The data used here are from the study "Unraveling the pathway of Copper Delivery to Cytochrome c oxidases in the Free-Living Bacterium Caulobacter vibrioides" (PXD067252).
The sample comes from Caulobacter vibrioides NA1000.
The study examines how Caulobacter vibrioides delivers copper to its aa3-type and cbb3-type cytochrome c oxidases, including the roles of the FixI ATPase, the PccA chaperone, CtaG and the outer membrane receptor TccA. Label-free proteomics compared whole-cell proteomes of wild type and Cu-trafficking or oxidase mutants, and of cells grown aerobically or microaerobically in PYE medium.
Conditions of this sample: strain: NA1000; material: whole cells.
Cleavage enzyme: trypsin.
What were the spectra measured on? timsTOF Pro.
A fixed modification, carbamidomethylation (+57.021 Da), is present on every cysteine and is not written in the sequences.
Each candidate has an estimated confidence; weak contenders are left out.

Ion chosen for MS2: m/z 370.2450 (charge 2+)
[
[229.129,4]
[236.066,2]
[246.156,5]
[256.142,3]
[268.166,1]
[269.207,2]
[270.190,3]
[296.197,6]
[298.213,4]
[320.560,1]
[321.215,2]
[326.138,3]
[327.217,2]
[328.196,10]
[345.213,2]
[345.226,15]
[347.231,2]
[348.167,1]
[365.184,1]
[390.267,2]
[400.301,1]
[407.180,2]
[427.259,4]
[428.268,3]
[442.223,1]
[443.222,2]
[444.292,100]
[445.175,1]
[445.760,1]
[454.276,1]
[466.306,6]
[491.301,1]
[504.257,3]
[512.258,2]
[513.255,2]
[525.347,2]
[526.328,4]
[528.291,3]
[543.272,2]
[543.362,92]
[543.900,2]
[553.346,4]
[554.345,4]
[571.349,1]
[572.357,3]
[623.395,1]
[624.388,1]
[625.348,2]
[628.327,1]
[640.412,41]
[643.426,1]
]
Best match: VPVVVAR (prob. 0.99)
Mods: none | Chemical formula: C34H62N10O8 | Precursor mass error: +0.3 ppm | Bond coverage: 5 of 6 | From protein: LPS-assembly protein LptD (lptD, A0A0H3CA88) | Protein's organism: Caulobacter vibrioides | Residues the ladder does not order: A6-R7
Annotated peaks:
246.156 y2
345.226 y3
444.292 y4
543.362 y5
640.412 y6
296.197 b3
229.129 y2-NH3
328.196 y3-NH3
526.328 y5-NH3
298.213 internal VVV
466.306 internal PVVVA